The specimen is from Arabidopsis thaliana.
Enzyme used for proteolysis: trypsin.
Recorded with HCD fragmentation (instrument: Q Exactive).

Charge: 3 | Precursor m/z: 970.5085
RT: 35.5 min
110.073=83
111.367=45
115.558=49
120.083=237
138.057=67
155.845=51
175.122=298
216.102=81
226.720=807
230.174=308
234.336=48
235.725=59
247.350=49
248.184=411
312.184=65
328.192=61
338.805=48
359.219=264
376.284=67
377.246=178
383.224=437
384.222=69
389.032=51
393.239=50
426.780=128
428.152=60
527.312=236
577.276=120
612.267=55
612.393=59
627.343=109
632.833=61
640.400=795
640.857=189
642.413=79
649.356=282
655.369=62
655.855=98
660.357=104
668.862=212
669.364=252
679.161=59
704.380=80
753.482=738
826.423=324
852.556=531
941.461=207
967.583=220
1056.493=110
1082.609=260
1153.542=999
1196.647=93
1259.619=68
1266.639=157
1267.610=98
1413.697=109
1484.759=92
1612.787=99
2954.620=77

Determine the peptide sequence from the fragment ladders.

Neutral mass 2908.504 Da (precursor m/z 970.5085, 3+).

The y ions, taken from the C-terminus, build up from water plus a proton (19.018):
y1 175.122: +156.104 = R
y2 312.184: +137.062 = H
y3 383.224: +71.040 = A
y ion 826.423: +443.199 = an unread stretch
y ion 941.461: +115.038 = D
y ion 1056.493: +115.032 = D
y ion 1153.542: +97.049 = P
y ion 1266.639: +113.097 = L/I
y ion 1413.697: +147.058 = F
y ion 1612.787: +199.090 = possibly A + Q
Last y ion to whole peptide (MH+): 1296.72 = an unread stretch

From a start of one proton (1.007), the b ions read from the N-terminal end:
b1 359.219: +358.212 = E with the terminal +229.16
b3 527.312: +168.093 = possibly A + P
b4 640.400: +113.088 = L/I
b5 753.482: +113.082 = L/I
b6 852.556: +99.074 = V
b7 967.583: +115.027 = D
b8 1082.609: +115.026 = D
b9 1196.647: +114.038 = N

Given the precursor mass, the b ion at 1196.647 and the y ion at 1612.787 break bonds that are 101.08 apart: T

From these steps alone: [TMT6plex]-E<gap 168.093>LLVDDNT<gap 199.090>FLPDD<gap 443.199>AHR. Mass does not tell L from I, so L stands for either.

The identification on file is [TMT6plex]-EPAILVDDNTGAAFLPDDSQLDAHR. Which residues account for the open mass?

The gap of 168.093 is PA, calculated 168.090.
The gap of 199.090 is GAA, calculated 199.096.
The gap of 443.199 is SQLD, calculated 443.202.
Its calculated mass is 2908.441 Da, and the precursor gives 2908.504.

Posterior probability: 0.99
Fragment assignments: 175.122: y1 | 312.184: y2 | 383.224: y3 | 826.423: y7 | 941.461: y8 | 1056.493: y9 | 1153.542: y10 | 577.276: y10++ | 1266.639: y11 | 1413.697: y12 | 1484.759: y13 | 1612.787: y15 | 359.219: b1 | 527.312: b3 | 640.400: b4 | 753.482: b5 | 852.556: b6 | 967.583: b7 | 1082.609: b8 | 1196.647: b9 | 216.102: int NT | 328.192: int LVD | 110.073: imm. H | 120.083: imm. F | 230.174: whole tag | 384.222: y3 isotope